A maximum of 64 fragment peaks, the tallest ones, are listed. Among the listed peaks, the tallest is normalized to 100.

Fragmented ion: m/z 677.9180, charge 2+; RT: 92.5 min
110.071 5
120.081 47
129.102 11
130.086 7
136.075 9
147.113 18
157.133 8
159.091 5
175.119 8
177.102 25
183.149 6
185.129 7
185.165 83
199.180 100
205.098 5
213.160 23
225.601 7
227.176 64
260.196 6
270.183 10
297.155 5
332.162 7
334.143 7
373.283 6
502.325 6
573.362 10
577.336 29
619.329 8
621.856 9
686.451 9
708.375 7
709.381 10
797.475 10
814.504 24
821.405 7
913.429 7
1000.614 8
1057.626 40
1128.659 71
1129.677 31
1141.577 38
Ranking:
1) LLAGSVQLAELLK [99%]
Mods: none
Calculated mass: 1353.8232 Da
Error: -1.3 ppm
Measured neutral mass: 1353.821 Da
Residues the ladder does not order: S5-V6
What each peak is:
110.071 5 ?
120.081 47 ?
129.102 11 y1-H2O
130.086 7 y1-NH3
136.075 9 ?
147.113 18 y1
157.133 8 int(LA-CO)
159.091 5 ?
175.119 8 ?
177.102 25 ?
183.149 6 ?
185.129 7 int(LA)
185.165 83 ?
199.180 100 a2
205.098 5 ?
213.160 23 ?
225.601 7 ?
227.176 64 b2
260.196 6 y2
270.183 10 ?
297.155 5 ?
332.162 7 ?
334.143 7 ?
373.283 6 y3
502.325 6 y4
573.362 10 y5
577.336 29 ?
619.329 8 ?
621.856 9 ?
686.451 9 y6
708.375 7 ?
709.381 10 ?
797.475 10 y7-NH3
814.504 24 y7
821.405 7 ?
913.429 7 ?
1000.614 8 y9
1057.626 40 y10
1128.659 71 y11
1129.677 31 ?
1141.577 38 ?

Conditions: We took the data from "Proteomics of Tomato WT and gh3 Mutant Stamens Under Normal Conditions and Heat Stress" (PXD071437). Source species: Solanum lycopersicum. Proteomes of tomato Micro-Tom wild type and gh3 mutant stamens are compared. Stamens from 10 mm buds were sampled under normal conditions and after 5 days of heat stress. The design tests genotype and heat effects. Stamens ground, lysed in SDT buffer, FASP tryptic digestion, nano-UPLC coupled to Q Exactive Plus orbitrap mass spectrometer. The protease used was trypsin.